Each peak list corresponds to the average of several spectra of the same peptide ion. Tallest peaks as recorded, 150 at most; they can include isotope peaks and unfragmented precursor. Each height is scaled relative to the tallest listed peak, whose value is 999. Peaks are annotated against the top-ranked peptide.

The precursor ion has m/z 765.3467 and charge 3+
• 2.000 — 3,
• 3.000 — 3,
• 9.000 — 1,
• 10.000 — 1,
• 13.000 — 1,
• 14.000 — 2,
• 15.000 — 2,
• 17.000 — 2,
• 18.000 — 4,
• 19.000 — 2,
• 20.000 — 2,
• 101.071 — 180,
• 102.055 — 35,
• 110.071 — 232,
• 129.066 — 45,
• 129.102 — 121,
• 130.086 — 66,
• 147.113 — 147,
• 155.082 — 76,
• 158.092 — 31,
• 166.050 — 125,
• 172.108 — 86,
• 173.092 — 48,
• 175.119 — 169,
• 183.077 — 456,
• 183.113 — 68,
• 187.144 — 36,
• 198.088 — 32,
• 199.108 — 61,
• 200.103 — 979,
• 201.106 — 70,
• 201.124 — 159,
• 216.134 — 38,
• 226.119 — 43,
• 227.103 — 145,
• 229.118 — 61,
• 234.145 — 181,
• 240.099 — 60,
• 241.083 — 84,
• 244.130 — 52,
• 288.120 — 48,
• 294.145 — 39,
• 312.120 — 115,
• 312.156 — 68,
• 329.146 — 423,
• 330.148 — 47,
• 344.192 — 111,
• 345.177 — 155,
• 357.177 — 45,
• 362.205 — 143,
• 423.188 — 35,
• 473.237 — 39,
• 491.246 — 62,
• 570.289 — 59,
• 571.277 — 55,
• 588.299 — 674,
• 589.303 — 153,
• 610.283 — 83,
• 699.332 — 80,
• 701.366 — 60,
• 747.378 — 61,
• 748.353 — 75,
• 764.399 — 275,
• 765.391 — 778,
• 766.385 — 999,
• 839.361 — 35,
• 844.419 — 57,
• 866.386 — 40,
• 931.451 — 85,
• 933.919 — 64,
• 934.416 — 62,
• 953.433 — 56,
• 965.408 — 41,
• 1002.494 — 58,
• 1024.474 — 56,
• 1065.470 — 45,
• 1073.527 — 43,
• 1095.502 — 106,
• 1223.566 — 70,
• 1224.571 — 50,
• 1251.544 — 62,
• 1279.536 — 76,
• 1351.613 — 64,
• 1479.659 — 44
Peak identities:
y1	147.11
y2	234.15
y3	362.21
y4	491.25
y5	588.30
y8	844.42
y9	931.45
y10	1002.49
y11	1073.53
y18^2+	933.92
b2	200.10
b3	329.15
b9	965.41
y1-18	129.10
y1-17	130.09
y2-18	216.13
y3-18	344.19
y3-17	345.18
y3-17^2+	173.09
y4-18	473.24
y5-18	570.29
y5-17	571.28
y6-17	699.33
y16-17^2+	839.36
b2-17	183.08
b3-17	312.12
a2	172.11
int(GA)	129.07
int(VT-18)	183.11
int(PE-28)	199.11
int(VT)	201.12
int(QP)	226.12
int(PE)	227.10
int(EV)	229.12
int(QEV)	357.18
imm Q	101.07
imm E	102.06
b2 isotope	201.11
b3 isotope	330.15
y5 isotope	589.30
y18^2+ isotope	934.42
Hits:
#1 AQEVTADNNQQAASGAQPEQSK plus a sodium ion in place of a proton (+21.982 Da), site not determined, secure, 99%

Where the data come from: Species sampled: Escherichia coli. Precursor fragmentation: HCD.